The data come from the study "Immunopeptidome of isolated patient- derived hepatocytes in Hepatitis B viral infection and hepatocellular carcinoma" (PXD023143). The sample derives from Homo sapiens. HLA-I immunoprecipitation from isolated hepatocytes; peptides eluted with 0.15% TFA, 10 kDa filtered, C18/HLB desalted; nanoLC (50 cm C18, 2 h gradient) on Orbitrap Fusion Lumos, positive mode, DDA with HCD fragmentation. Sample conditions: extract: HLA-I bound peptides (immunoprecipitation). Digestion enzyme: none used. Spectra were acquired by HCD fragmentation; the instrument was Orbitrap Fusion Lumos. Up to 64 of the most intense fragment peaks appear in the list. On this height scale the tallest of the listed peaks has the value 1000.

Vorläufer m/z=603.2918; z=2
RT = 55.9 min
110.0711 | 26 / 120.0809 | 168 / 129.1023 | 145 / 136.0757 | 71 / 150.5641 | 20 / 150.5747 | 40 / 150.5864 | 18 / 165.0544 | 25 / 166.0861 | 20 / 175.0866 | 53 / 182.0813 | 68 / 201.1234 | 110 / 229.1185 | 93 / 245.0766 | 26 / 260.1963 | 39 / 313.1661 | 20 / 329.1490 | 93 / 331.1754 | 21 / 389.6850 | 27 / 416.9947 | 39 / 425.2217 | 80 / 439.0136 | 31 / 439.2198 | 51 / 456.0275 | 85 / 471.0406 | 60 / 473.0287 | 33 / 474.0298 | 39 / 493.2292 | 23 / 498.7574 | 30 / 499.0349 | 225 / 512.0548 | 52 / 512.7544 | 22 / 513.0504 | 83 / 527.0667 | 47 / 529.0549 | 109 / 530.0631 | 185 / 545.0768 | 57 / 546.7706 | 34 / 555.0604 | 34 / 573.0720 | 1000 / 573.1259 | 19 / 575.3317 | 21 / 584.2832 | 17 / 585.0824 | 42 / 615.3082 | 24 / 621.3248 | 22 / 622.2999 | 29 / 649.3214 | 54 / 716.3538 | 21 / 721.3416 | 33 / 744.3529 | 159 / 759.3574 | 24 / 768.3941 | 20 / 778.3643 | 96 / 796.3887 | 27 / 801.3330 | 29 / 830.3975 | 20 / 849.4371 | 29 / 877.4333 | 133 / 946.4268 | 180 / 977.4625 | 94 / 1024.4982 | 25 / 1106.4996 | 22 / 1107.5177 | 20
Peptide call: VEFAHHGVFY (99%)
Formula: C59H76N14O14
Precursor error: +2.1 ppm
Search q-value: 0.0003
Source protein: Aldehyde dehydrogenase 1A1 (ALDH1A1, P00352)
Residues the ladder does not order: none
Fragment assignments: {"110.0711": "immonium H", "120.0809": "immonium F", "136.0757": "immonium Y", "182.0813": "y(1)", "201.1234": "a(2)", "229.1185": "b(2)", "329.1490": "y(2)", "389.6850": "b(7)(2+)", "439.2198": "b(8)(2+)", "493.2292": "internal FAHH", "512.7544": "b(9)(2+)", "584.2832": "b(5)", "622.2999": "y(5)", "721.3416": "b(6)", "759.3574": "y(6)", "778.3643": "b(7)", "830.3975": "y(7)", "849.4371": "a(8)", "877.4333": "b(8)", "977.4625": "y(8)", "1024.4982": "b(9)", "1106.4996": "y(9)"}